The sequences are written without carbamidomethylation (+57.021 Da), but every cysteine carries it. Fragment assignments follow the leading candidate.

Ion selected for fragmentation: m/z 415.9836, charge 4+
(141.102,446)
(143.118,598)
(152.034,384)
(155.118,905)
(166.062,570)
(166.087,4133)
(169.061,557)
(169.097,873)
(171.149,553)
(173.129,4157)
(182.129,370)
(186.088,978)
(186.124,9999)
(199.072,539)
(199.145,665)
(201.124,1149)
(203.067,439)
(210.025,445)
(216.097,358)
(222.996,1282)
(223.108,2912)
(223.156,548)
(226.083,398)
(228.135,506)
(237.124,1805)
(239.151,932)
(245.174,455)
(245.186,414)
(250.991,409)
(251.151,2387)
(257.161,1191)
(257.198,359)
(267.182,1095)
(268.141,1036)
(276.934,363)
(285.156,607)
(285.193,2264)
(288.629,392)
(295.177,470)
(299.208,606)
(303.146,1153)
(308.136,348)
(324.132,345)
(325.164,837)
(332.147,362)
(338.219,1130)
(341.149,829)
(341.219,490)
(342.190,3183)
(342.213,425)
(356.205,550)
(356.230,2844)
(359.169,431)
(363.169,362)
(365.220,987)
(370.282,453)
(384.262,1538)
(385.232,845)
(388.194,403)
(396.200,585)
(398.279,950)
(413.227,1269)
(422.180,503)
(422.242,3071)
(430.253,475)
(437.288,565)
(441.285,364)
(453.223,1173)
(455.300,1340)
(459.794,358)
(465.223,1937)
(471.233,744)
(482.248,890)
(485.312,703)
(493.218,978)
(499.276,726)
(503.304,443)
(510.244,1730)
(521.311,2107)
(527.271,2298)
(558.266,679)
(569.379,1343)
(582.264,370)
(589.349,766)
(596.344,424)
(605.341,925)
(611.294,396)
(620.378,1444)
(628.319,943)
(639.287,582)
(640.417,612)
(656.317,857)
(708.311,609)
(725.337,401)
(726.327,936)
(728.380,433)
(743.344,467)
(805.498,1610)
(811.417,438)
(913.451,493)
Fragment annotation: y1 +F = 166.087 | y2 +A = 237.124 | y3 +K = 365.220 | y4 +G = 422.242 | y5 +V = 521.311 | y6 +V = 620.378 | y8 +GK = 805.498 | y9 2+ +L = 459.794 | b2 +GQ = 186.088 | b3 +R = 342.190 | b4 +A = 413.227 | b5 +N = 527.271 | b6 +E = 656.317 | b7 +S = 743.344 | b9 +LG = 913.451 | b2-NH3 = 169.061 | b3-NH3 = 325.164 | b4-NH3 = 396.200 | b5-NH3 = 510.244 | b6-NH3 = 639.287 | b7-H2O = 725.337 | b7-H2O 2+ = 363.169 | a4 = 385.232 | a5 = 499.276 | a6 = 628.319 | internal GKA = 257.161 | internal GKV = 285.193 | internal LGK = 299.208 | internal QRA = 356.205 | internal VGKA = 356.230 | internal GKVV = 384.262 | internal LGKV = 398.279 | internal RANE = 471.233
ID: GQRANESLGKVVGKAF 99%
PTMs: none
Intensity explained: 42%
Cleavages seen: 14 of 15
Order not fixed by the main ion series: G1-Q2

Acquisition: The sample material stems from Caenorhabditis elegans. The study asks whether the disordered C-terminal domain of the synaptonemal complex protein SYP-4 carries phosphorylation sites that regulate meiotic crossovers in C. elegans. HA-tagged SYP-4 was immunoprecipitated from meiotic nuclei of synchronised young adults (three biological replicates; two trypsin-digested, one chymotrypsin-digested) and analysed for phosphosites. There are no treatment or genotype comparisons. Experimental condition: strain: syp-4::ha(ie29); gfp::cosa-1(meIs8); genotype: HA-tagged SYP-4, GFP-tagged COSA-1; material: meiotic nuclei from germline; time: young adult (48 hours after L1); medium: peptone-enriched nematode growth medium with E. coli OP50; treatment: bait: anti-HA antibody (SYP-4::HA); extract: anti-HA immunoprecipitation, in-gel digestion. The digesting enzyme was chymotrypsin.